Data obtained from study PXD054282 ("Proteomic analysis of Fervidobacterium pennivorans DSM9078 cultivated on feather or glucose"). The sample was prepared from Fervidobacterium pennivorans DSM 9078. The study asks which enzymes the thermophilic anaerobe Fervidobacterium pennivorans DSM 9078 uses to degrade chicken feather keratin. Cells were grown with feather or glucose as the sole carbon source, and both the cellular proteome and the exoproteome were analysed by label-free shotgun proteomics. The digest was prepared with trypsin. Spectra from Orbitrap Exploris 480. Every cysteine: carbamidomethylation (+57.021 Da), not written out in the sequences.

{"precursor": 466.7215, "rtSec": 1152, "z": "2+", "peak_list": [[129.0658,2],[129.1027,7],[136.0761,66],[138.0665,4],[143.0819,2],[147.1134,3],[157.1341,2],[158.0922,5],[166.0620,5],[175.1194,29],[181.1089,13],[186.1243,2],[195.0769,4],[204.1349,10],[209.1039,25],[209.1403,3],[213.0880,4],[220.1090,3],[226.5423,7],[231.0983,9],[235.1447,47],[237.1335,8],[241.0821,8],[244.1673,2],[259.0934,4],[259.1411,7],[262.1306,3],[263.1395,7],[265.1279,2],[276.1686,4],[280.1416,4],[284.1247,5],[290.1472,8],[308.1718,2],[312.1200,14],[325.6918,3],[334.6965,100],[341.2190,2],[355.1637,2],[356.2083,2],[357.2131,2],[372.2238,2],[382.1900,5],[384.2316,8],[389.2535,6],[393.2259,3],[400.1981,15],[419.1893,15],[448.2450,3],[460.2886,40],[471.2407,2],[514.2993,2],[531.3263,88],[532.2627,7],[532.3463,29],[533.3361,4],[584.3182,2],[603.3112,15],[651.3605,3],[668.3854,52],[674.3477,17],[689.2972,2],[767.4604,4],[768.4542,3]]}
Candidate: EEAALEDR (99%)
Matched intensity: 16%
Source protein: Cell division protein FtsZ (ftsZ, H9UAH5)
Protein positions: 88-95
Observed mass: 931.428 Da
Cleavage: one end was not made by the enzyme
Order not shown by the fragments: A4-L5
Labelled peaks: 158.09 is y1-NH3 | 175.12 is y1 | 231.10 is a2 | 241.08 is b2-H2O | 259.09 is b2 | 290.15 is y2 | 312.12 is b3-H2O | 419.19 is y3 | 603.31 is y5 | 674.35 is y6